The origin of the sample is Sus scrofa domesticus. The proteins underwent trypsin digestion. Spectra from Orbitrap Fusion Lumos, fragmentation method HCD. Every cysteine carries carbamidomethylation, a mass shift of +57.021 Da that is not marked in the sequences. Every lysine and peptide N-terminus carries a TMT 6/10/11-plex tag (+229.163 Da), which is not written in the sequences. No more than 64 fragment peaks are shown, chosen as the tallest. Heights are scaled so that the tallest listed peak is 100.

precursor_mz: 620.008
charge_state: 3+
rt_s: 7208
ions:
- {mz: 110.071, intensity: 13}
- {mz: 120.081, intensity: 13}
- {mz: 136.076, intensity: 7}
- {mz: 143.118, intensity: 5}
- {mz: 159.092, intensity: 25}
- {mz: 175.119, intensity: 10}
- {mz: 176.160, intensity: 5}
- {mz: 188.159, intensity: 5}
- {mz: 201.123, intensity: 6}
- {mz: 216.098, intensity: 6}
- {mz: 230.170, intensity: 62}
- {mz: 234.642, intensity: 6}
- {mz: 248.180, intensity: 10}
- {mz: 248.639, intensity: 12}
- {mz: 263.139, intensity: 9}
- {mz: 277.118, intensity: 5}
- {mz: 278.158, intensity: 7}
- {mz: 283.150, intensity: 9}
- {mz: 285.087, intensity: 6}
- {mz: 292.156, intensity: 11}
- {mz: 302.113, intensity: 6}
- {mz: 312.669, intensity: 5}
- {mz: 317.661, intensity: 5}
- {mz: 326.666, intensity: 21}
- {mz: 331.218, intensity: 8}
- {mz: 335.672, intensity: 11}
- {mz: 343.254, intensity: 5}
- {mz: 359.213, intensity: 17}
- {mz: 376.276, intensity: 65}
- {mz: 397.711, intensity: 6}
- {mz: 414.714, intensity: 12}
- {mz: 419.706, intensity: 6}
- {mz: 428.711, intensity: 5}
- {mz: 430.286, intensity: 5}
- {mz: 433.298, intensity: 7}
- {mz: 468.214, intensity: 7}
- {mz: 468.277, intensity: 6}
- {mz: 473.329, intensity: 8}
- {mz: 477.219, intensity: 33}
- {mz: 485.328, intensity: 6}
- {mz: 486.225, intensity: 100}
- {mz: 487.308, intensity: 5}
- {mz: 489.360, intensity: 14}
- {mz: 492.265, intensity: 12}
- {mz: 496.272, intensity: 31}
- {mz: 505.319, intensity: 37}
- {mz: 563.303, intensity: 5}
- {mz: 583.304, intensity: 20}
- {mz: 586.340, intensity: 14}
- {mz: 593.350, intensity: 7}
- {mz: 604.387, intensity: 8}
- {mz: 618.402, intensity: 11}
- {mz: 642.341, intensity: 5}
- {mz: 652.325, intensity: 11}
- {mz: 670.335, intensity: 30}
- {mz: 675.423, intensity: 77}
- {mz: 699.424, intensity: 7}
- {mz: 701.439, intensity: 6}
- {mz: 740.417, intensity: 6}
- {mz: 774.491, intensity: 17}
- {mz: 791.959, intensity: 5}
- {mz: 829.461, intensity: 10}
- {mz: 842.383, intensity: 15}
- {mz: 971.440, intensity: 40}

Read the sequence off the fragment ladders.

Converting the precursor at m/z 620.008 (3+) to neutral mass gives 1857.002 Da.

Stepping through the y ions from the C-terminus, beginning from water plus a proton (19.018):
y1 376.276: +357.258 = K(+229.16)
y2 505.319: +129.043 = E
y3 618.402: +113.083 = L/I
y4 675.423: +57.021 = G
y5 774.491: +99.068 = V
Last y ion to whole peptide (MH+): 1083.52 = an open gap

Here is the b series, read from the N-terminus and starting from a proton (1.007):
b1 359.213: +358.206 = E with the terminal +229.16
b2 496.272: +137.059 = H
b3 583.304: +87.032 = S
b4 670.335: +87.031 = S
b6 971.440: +301.105 = tentatively D + W, order unknown

The complement of y 774.491 lies 113.09 from b 971.440: L/I

Partial sequence: EHSS<301.105>LVGLEK. I and L are not distinguished.

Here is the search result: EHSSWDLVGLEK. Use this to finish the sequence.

Gap 301.105 -> WD (301.106)
Whole peptide: calculated 1857.004 Da, measured 1857.002.

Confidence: 99%
Explained peaks:
110.071 Imm-H
159.092 Imm-W
230.170 whole tag
248.639 b2²⁺
283.150 b3-H2O²⁺
292.156 b3²⁺
302.113 int(WD)
326.666 b4-H2O²⁺
331.218 a1
335.672 b4²⁺
359.213 b1
376.276 y1
419.706 b5-H2O²⁺
428.711 b5²⁺
468.277 a2
477.219 b6-H2O²⁺
486.225 b6²⁺
487.308 y2-H2O
496.272 b2
505.319 y2
583.304 b3
618.402 y3
642.341 a4
652.325 b4-H2O
670.335 b4
675.423 y4
774.491 y5
971.440 b6